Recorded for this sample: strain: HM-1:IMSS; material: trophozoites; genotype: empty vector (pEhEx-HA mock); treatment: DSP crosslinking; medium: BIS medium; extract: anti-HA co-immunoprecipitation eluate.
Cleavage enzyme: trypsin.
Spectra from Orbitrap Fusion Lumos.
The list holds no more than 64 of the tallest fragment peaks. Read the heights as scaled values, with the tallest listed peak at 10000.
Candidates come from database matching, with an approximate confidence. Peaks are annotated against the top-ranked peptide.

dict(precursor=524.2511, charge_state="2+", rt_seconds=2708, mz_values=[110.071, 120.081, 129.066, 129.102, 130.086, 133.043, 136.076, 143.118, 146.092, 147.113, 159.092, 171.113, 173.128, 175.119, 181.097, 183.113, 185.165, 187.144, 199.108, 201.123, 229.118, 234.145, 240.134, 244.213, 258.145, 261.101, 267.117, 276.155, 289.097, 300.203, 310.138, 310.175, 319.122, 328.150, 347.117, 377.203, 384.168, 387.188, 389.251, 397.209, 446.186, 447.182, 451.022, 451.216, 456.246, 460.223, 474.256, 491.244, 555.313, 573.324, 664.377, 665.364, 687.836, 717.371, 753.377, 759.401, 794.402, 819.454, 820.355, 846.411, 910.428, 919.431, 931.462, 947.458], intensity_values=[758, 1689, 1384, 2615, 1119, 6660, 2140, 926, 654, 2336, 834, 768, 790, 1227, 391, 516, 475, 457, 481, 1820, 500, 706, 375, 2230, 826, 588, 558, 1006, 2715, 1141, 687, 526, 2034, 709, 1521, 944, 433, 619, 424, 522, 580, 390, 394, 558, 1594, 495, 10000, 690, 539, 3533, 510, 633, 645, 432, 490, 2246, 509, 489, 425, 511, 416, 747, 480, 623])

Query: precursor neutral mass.
First m/z − 1.00728, then × 2: 1046.488 Da.

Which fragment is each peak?
y1 (147.113); y2 (276.155); y3 (377.203); y4 (474.256); y5 (573.324); y6 (759.401); y7 (919.431); y7++ (460.223); b2 (129.066); b3 (289.097); y1-H2O (129.102); y1-NH3 (130.086); y2-H2O (258.145); y4-H2O (456.246); y4-NH3++ (229.118); y5-H2O (555.313); y7-H2O++ (451.216); a3 (261.101); internal-PT-CO (171.113); internal-PT-H2O (181.097); internal-PT (199.108); internal-PTE-H2O (310.138); internal-C(+57.02)W-CO (319.122); internal-PTE (328.150); internal-C(+57.02)W (347.117); internal-C(+57.02)WV (446.186); immonium C(cam) (133.043); immonium W (159.092)

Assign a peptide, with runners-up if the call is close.
* GAC(+57.02)WVPTEK - 99%

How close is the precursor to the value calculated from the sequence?
The theoretical value, m/z 524.2500, yields a relative error of +2.0 ppm.

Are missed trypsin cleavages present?
None were missed.